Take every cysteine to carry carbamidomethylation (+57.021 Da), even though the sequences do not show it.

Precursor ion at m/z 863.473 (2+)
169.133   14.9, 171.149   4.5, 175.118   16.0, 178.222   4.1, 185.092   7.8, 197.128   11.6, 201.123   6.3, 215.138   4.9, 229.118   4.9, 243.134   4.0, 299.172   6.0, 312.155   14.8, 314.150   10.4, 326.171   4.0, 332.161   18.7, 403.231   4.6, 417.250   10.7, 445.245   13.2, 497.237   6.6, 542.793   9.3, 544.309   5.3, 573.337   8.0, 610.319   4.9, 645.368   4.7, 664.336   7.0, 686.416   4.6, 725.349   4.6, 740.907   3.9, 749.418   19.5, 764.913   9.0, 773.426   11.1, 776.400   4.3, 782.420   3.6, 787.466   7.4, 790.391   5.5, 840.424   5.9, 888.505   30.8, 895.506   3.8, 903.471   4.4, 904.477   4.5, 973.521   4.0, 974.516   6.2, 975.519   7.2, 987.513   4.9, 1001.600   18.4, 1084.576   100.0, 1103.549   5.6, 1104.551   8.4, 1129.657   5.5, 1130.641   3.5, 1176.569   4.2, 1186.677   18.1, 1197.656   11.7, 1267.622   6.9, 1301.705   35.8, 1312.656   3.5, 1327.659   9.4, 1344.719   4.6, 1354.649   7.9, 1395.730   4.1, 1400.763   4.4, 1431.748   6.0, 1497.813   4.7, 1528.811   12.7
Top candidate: IDPVN(+0.98)GQITTIAVLDR, almost certain
Modified residues: deamidation on N5
Formula: C75H128N20O26
Calculated monoisotopic mass: 1724.9309 Da
Matched intensity: 37%
Bonds covered: 12 of 15
From protein: Cadherin-2 (CDH2, P19022)
Taxon: Homo sapiens
Observed mass: 1724.931 Da
Matched peaks:
175.12: y1
201.12: a2
229.12: b2
299.17: int GQI
312.16: int DPV
326.17: b3
403.23: y3
497.24: int PVN(+0.98)GQ
573.34: y5
610.32: int PVN(+0.98)GQI
686.42: y6
725.35: b7
740.91: y14-NH3²⁺
749.42: y14²⁺
787.47: y7
888.51: y8
1001.60: y9
1129.66: y10
1186.68: y11
1301.71: y12
1400.76: y13
1497.81: y14

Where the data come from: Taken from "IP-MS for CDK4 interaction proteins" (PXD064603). The sample was taken from Homo sapiens. The proteins had been digested by trypsin. Spectra were acquired by HCD fragmentation; the instrument was Orbitrap Fusion Lumos.